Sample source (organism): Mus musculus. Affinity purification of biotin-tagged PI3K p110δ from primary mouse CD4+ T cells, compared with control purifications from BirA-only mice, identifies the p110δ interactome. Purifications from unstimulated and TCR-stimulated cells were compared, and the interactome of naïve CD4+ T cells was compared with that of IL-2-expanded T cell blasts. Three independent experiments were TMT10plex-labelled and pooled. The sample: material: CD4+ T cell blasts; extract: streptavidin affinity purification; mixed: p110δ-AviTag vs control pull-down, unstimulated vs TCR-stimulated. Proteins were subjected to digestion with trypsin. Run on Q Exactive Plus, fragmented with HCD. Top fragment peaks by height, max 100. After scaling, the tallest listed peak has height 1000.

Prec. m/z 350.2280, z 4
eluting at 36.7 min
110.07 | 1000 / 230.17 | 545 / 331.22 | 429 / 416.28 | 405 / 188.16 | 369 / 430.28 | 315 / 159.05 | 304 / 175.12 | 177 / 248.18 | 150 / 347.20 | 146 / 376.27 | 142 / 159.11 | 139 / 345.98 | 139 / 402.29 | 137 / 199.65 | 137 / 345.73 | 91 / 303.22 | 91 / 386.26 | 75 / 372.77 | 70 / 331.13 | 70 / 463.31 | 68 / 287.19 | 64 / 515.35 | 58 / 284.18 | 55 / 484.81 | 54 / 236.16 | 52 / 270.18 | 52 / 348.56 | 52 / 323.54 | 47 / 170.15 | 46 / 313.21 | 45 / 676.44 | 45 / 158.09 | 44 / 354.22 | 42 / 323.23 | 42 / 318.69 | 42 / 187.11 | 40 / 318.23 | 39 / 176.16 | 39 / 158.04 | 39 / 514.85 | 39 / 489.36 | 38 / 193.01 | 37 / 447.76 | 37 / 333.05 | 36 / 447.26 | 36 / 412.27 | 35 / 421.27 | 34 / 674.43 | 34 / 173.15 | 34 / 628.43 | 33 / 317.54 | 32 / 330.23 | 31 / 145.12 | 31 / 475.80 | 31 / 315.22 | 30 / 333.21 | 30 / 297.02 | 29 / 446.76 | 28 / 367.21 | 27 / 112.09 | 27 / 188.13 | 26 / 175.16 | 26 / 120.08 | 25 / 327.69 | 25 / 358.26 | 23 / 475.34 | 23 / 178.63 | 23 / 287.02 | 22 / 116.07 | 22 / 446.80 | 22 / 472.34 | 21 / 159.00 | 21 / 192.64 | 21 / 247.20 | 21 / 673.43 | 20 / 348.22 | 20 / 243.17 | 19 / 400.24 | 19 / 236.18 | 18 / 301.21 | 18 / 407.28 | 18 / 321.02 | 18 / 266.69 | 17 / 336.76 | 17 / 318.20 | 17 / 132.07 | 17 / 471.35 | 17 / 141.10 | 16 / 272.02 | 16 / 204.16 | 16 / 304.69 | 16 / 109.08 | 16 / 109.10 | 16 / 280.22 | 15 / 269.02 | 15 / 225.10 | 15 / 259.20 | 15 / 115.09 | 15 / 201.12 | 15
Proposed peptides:
- (+229.16)-TVHSVIK(+229.16)R [confident, 99%]
PTMs: a TMT 6/10/11-plex tag on the N-terminus and a TMT 6/10/11-plex tag on K7
Formula: C57[13C]8H114N16[15N]2O15
Share of listed intensity explained: 56%
Bonds covered: 7 of 7
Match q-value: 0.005
Species: Mus musculus
Precursor neutral mass: 1396.883 Da
Peak identities: 175.12 -> y1 | 266.69 -> y2 2+ | 323.23 -> y3 2+ | 372.77 -> y4 2+ | 416.28 -> y5 2+ | 484.81 -> y6 2+ | 323.54 -> y6 3+ | 331.22 -> b1 | 430.28 -> b2 | 284.18 -> b3 2+ | 327.69 -> b4 2+ | 158.09 -> y1-NH3 | 515.35 -> y2-NH3 | 628.43 -> y3-NH3 | 407.28 -> y5-H2O 2+ | 475.80 -> y6-H2O 2+ | 412.27 -> b2-H2O | 318.69 -> b4-H2O 2+ | 303.22 -> a1 | 402.29 -> a2 | 345.73 -> parent-H2O 4+ | 159.11 -> internal SV-CO | 187.11 -> internal SV | 225.10 -> internal HS | 471.35 -> internal IK(+229.16) | 110.07 -> immonium H | 112.09 -> immonium R-NH3 | 230.17 -> intact tag | 345.98 -> parent-H2O 4+ M+1